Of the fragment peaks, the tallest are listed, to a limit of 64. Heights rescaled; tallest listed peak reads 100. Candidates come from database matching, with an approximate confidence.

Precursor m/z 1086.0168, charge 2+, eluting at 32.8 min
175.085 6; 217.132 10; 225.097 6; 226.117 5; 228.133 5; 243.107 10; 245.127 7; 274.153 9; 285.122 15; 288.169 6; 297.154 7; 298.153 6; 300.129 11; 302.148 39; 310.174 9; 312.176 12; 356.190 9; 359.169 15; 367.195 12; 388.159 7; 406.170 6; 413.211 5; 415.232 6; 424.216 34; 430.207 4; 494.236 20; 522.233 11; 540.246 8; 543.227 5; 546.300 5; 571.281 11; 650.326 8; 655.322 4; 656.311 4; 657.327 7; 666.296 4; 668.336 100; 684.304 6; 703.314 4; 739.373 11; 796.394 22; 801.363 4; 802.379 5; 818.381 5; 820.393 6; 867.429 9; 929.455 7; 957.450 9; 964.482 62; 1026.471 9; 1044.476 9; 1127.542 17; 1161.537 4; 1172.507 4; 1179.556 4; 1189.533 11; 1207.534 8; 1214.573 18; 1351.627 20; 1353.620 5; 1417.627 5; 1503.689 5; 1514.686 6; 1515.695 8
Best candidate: VW(ox)INQYHSYPAGAPFGGYK
Match confidence: 0.75
Could also be: another sequence or form, 0.25
Measured neutral mass: 2170.019 Da
Matched peaks:
int. PF-28: 217.132
int. HS: 225.097
int. PAG: 226.117
int. IN: 228.133
int. NQ: 243.107
int. PF: 245.127
a2: 274.153
int. PAGA: 297.154
b2: 302.148
y2: 310.174
int. INQ: 356.190
int. PFGG: 359.169
y3: 367.195
int. YHS: 388.159
int. NQY: 406.170
b3: 415.232
y4: 424.216
int. W(ox)IN: 430.207
int. PFGGY: 522.233
int. NQYH: 543.227
y5: 571.281
b5: 657.327
y6: 668.336
y7: 739.373
y8: 796.394
b6-18: 802.379
b6: 820.393
y9: 867.429
a7: 929.455
b7: 957.450
y10: 964.482
b8-18: 1026.471
b8: 1044.476
y11: 1127.542
a9: 1179.556
b9-18: 1189.533
b9: 1207.534
y12: 1214.573
y13: 1351.627
b13: 1503.689
y14: 1514.686
y14 13C: 1515.695

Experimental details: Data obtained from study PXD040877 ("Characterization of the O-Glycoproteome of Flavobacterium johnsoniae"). Sampled organism(s): Flavobacterium johnsoniae UW101. Enzyme used for proteolysis: trypsin. The instrument in this experiment was Orbitrap Fusion Lumos.